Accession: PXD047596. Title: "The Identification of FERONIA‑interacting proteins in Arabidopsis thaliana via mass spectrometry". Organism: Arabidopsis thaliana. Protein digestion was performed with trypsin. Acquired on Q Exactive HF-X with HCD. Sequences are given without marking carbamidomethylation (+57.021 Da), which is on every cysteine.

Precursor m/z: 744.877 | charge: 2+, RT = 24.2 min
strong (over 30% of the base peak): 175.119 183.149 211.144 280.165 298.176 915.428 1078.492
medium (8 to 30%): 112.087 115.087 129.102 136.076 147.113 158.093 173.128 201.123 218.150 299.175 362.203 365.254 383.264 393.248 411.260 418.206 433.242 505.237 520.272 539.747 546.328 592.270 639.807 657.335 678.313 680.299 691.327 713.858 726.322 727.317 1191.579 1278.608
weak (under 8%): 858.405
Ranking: {"PLSLYGNSHSAGSAK": "near certain"}
Mods: none
Calculated monoisotopic mass: 1487.7369 Da
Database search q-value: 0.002
Specificity: one end was not made by the enzyme
Explained peaks:
  147.113 y_1
  218.150 y_2
  362.203 y_4
  433.242 y_5
  520.272 y_6
  657.335 y_7
  858.405 y_9
  915.428 y_10
  1078.492 y_11
  539.747 y_11++
  1191.579 y_12
  1278.608 y_13
  639.807 y_13++
  211.144 b_2
  298.176 b_3
  411.260 b_4
  129.102 y_1-H2O
  201.123 y_2-NH3
  280.165 b_3-H2O
  393.248 b_4-H2O
  183.149 a_2
  383.264 a_4
  136.076 imm(Y)